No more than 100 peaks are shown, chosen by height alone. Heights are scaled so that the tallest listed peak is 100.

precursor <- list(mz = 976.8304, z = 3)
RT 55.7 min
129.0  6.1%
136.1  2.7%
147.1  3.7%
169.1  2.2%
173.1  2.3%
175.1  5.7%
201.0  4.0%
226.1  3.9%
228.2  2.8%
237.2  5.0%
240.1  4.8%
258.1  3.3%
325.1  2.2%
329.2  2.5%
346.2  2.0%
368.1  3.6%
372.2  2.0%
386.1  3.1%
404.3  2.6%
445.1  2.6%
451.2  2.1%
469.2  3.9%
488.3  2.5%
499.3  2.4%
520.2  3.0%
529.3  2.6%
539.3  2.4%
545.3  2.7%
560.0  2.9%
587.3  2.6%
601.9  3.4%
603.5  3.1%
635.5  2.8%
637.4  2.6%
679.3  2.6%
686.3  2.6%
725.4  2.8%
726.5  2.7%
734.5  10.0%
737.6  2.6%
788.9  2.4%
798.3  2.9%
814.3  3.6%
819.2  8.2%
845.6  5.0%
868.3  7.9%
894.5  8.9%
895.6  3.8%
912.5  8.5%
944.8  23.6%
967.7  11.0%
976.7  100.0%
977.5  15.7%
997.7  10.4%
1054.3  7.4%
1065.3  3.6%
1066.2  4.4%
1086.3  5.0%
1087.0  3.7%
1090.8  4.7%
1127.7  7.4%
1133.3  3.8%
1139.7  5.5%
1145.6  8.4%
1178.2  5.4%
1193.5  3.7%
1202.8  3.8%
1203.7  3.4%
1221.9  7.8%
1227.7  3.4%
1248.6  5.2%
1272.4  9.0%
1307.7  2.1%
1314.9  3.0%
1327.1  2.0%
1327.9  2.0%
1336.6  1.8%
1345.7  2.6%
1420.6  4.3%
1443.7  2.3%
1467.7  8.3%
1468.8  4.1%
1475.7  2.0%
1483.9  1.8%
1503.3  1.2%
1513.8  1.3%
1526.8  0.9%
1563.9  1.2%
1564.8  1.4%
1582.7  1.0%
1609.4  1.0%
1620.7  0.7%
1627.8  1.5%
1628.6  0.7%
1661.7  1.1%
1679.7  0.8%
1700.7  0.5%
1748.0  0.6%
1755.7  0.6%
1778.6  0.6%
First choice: EQQTSTFLGNGIAIPHGTTDTRDQ(+0.98)VLK 90%
Modified residues: deamidation on Q24 | Theoretical neutral mass: 2927.4625 Da | Precursor error: +2.4 ppm | Matched intensity: 22% | Cleavages seen: 11 of 26 | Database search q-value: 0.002 | Residues the ladder does not order: E1-Q2, G9-N10, G11-R22, Q24-L26
Fragment annotation: y1 147.1, y4 488.3, y5 603.5, y17 2+ 912.5, y19 2+ 997.7, y20 2+ 1054.3, y21 2+ 1127.7, y22 2+ 1178.2, y23 2+ 1221.9, y24 2+ 1272.4, y25 2+ 1336.6, b2 258.1, b3 386.1, y1-H2O 129.0, y14-H2O 1563.9, y14-NH3 1564.8, y16-H2O 1748.0, b2-H2O 240.1, b3-H2O 368.1, b4-H2O 469.2, b11-H2O 1145.6, a12 1248.6

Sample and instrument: The protein sample was treated with trypsin for digestion. Fragment spectra were generated by HCD and measured on Orbitrap Fusion. MS2 resolution: low (0.5 m/z tolerance).